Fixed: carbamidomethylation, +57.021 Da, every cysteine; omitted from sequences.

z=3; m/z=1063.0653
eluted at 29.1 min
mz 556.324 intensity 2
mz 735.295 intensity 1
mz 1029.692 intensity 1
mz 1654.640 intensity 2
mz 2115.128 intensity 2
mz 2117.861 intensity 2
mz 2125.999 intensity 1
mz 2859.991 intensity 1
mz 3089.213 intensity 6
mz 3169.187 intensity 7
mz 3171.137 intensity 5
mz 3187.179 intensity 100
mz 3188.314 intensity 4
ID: NHS[Phospho]VNEEEQEEQGEGS[Phospho]EDEWEQVGPR (prob. 60%)
Observed mass: 3186.174 Da
Peak annotations: 3187.179 p, 1654.640 y14, 556.324 y5

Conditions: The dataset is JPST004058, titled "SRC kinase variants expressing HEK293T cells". The sample was prepared from Homo sapiens. Proteins were subjected to digestion with trypsin.